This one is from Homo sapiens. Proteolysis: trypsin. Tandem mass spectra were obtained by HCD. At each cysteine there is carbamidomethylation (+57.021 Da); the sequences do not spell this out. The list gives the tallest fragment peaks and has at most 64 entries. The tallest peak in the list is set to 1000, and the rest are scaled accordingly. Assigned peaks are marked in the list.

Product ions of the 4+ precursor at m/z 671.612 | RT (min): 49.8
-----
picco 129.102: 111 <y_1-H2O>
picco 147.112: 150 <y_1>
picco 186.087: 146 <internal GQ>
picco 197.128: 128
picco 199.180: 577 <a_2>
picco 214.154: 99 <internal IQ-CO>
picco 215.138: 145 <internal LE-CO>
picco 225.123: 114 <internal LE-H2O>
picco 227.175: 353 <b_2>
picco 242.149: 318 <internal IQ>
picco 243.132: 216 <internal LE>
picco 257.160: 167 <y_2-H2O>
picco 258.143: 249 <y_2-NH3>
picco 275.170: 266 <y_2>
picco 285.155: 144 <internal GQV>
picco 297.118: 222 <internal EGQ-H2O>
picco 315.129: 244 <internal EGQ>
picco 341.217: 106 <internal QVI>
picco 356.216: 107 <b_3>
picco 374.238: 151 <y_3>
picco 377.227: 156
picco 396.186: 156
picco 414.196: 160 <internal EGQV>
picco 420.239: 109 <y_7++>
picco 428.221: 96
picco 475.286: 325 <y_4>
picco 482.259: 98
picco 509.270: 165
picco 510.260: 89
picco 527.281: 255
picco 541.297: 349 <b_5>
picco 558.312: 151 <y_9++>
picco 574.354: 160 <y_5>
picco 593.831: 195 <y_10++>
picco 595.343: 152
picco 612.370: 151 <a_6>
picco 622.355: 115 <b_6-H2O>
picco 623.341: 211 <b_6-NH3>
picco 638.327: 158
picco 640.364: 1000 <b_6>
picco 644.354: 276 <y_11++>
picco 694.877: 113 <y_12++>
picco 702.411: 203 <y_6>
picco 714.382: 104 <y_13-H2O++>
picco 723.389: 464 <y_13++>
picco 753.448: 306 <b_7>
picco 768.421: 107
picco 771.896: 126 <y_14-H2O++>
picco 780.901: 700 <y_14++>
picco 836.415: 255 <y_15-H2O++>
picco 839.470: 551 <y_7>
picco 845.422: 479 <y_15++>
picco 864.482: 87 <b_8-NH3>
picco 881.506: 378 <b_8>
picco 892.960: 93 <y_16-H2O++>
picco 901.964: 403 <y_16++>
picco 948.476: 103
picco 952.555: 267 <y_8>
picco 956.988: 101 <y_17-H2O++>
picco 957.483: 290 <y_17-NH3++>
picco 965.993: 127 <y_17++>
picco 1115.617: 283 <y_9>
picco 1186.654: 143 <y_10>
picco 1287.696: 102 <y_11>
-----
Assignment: LLEGQVIQLEDGTTAYIHQVTVQK (confidence 99%)
Formula: C119H195N31O39; Share of listed intensity explained: 88%; Bonds covered: 21 of 23; Residues the ladder does not order: G4-Q5